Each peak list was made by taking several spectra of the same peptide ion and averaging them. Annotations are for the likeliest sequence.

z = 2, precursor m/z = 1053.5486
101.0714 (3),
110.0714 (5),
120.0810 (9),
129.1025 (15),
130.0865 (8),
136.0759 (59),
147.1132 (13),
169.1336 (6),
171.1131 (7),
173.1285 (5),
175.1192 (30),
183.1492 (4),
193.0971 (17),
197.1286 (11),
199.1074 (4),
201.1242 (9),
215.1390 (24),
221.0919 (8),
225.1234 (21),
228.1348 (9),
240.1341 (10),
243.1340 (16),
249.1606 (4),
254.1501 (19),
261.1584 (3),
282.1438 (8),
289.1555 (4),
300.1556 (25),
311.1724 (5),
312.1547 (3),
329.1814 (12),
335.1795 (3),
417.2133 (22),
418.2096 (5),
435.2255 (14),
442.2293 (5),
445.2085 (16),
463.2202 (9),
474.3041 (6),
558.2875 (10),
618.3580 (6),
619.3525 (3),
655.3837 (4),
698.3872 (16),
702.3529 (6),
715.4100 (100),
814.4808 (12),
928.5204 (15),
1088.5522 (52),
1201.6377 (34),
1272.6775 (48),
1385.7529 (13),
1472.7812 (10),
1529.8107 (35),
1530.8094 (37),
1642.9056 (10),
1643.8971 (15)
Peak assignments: 175.1192: y1 +R | 474.3041: y4 +SLV | 618.3580: y6 +GS | 715.4100: y7 +P | 814.4808: y8 +V | 1530.8094: y15 | 243.1340: b2 +EL | 300.1556: b3 +G | 463.2202: b4 +Y | 698.3872: y7-NH3 | 225.1234: b2-H2O | 282.1438: b3-H2O | 445.2085: b4-H2O | 558.2875: b5-H2O | 702.3529: b7-H2O | 215.1390: a2 | 435.2255: a4 | 169.1336: internal VP-CO | 171.1131: internal LG | 173.1285: internal SL-CO | 193.0971: internal GY-CO | 197.1286: internal VP | 201.1242: internal SL | 221.0919: internal GY | 254.1501: internal VPG | 312.1547: internal N[Deamidated]VP | 329.1814: internal GSLA | 442.2293: internal PGSSL | 136.0759: immonium Y | 619.3525: y6 M+1
Best match: ELGYLGSLAIC[Carbamidomethyl]N[Deamidated]VPGSSLVR
Chance of being right: 90%
Modifications: carbamidomethylation on C11 and deamidation on N12; Calculated monoisotopic mass: 2105.0827 Da; Explained intensity: 59%; From protein: Glutamine--fructose-6-phosphate aminotransferase [isomerizing] (glmS, P17169); Species: Escherichia coli; Residues whose order the peaks leave open: E1-L2, G6-N12, G15-S16, S17-V19

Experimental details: The sample originates from Escherichia coli. Fragmentation used: HCD.